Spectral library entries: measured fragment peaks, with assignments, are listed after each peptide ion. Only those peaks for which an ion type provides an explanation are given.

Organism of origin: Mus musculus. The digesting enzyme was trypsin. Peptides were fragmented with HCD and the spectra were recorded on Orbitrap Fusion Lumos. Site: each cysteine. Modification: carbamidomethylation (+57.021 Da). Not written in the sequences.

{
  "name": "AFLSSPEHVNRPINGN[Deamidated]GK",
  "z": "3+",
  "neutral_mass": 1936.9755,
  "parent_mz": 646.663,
  "mzs": [191.117, 201.122, 204.133, 219.111, 227.101, 233.164, 261.159, 332.195, 364.159, 376.181, 490.222, 535.288, 595.307, 603.817, 668.339, 700.358, 707.857, 708.354, 716.864, 751.871, 760.379, 794.889, 795.386, 803.895, 851.432, 851.929, 856.454, 860.436, 953.475, 970.499, 1052.549, 1069.567, 1206.624, 1432.712],
  "intensities": [100.0, 6.9, 23.6, 55.3, 5.5, 13.1, 4.6, 7.8, 6.1, 10.0, 10.9, 5.8, 6.1, 30.1, 7.1, 15.2, 7.3, 11.0, 87.2, 9.0, 44.8, 11.0, 20.1, 97.6, 13.5, 19.8, 5.6, 57.2, 4.9, 31.9, 4.1, 24.7, 10.8, 5.5],
  "ion": ["a2", "int(LS)", "y2", "b2", "int(PE)", "int(FL-CO)", "int(FL)", "b3", "int(PEH)", "y4", "y5", "y10++", "y11-NH3++", "y11++", "b12++", "y7", "y13-H2O++", "y13-NH3++", "y13++", "y14-NH3++", "y14++", "y15-H2O++", "y15-NH3++", "y15++", "y16-H2O++", "y16-NH3++", "y8", "y16++", "y9-NH3", "y9", "y10-NH3", "y10", "y11", "y13"]
}
Confidence: very likely, 95%

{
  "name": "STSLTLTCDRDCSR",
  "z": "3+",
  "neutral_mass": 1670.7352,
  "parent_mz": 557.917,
  "mzs": [161.091, 171.075, 173.127, 175.118, 187.143, 189.086, 201.122, 215.138, 258.107, 284.159, 302.168, 347.157, 422.180, 484.685, 535.208, 591.750, 633.270, 633.764, 642.273, 689.810, 698.814, 733.326, 742.331, 792.854, 951.330, 1052.382],
  "intensities": [14.1, 10.4, 7.8, 3.9, 4.7, 10.2, 3.4, 5.8, 16.3, 4.2, 4.6, 14.7, 13.1, 4.9, 22.7, 27.9, 4.2, 3.7, 79.3, 3.6, 30.1, 13.6, 100.0, 3.9, 5.0, 10.0],
  "ion": ["a2", "b2-H2O", "int(SL-CO)", "y1", "int(LT-CO)", "b2", "int(SL)", "int(LT)", "b3-H2O", "int(TSL-H2O)", "int(TSL)", "y5++", "y3", "y7++", "y8++", "y9++", "y10-H2O++", "y10-NH3++", "y10++", "y11-H2O++", "y11++", "y12-H2O++", "y12++", "y13++", "y7-NH3", "y8-NH3"]
}
Confidence: near certain, 99%

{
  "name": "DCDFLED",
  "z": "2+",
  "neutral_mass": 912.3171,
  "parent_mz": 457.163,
  "mzs": [102.054, 116.034, 120.080, 133.042, 134.044, 233.164, 235.107, 243.133, 245.076, 248.069, 261.158, 263.087, 263.101, 276.063, 373.079, 376.185, 391.090, 423.131, 510.162, 538.157, 623.246, 651.238],
  "intensities": [12.9, 8.0, 7.4, 2.3, 48.3, 6.1, 6.8, 4.2, 43.0, 4.9, 3.1, 2.2, 8.1, 34.4, 4.2, 3.2, 100.0, 9.1, 15.0, 13.6, 2.2, 2.4],
  "ion": ["immonium E", "y1-H2O", "immonium F", "immonium C(cam)", "y1", "int(FL-CO)", "int(DF-CO)", "int(LE)", "y2-H2O", "a2", "int(FL)", "y2", "int(DF)", "b2", "b3-H2O", "int(DFL)", "b3", "int(CDF)", "a4", "b4", "a5", "b5"]
}
Confidence: very likely, 95%